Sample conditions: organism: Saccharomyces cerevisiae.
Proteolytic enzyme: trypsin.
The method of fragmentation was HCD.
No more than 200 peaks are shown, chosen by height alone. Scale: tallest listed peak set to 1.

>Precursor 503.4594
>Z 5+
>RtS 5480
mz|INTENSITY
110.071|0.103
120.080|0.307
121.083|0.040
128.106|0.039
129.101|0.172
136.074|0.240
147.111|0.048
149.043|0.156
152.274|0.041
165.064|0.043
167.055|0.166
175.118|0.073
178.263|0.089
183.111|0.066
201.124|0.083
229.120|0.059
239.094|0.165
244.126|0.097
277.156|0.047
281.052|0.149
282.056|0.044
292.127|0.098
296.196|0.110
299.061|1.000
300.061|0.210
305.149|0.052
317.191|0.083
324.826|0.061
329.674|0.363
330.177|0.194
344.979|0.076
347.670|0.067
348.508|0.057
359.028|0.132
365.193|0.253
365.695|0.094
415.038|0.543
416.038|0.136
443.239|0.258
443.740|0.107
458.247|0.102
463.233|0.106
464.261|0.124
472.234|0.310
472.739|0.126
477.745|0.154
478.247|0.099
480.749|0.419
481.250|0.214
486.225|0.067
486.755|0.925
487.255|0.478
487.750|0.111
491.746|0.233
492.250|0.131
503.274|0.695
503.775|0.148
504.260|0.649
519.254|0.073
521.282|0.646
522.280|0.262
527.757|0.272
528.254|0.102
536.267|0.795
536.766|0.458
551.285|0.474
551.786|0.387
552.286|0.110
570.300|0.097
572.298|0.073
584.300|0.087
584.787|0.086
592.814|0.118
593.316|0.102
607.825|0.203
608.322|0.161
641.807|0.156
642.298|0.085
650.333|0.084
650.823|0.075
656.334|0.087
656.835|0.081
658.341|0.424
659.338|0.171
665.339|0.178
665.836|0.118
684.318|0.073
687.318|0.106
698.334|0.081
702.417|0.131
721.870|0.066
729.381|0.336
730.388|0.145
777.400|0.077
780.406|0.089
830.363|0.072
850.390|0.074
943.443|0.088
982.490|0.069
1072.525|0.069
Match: LKDNHATYQLDLFS(-18.01)GVAHGFAAR (fairly confident)
Modified residues: dehydration on S14 | Calculated mass: 2512.2611 Da | Precursor error: -0.2 ppm | Explained intensity: 48% | Bonds covered: 14 of 22 | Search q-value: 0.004 | Order taken from the database: L1-T7, G15-V16
Peak assignments:
175.118 y1
317.191 y3
464.261 y4
521.282 y5
658.341 y6
329.674 y6++
729.381 y7
365.193 y7++
443.239 y9++
477.745 y10++
551.285 y11++
607.825 y12++
665.339 y13++
721.870 y14++
780.406 b7
472.234 b8++
536.267 b9++
592.814 b10++
650.333 b11++
656.334 y13-H2O++
777.400 y15-NH3++
463.233 b8-H2O++
527.757 b9-NH3++
584.300 b10-NH3++
641.807 b11-NH3++
201.124 int LD-CO
229.120 int LD
292.127 int YQ
110.071 immonium H
120.080 immonium F
136.074 immonium Y
121.083 immonium F iso1
330.177 y6++ iso1
365.695 y7++ iso1
443.740 y9++ iso1
472.739 b8++ iso1
478.247 y10++ iso1
528.254 b9-NH3++ iso1
536.766 b9++ iso1
551.786 y11++ iso1
552.286 y11++ iso2
593.316 b10++ iso1
608.322 y12++ iso1
656.835 y13-H2O++ iso1
665.836 y13++ iso1
730.388 y7 iso1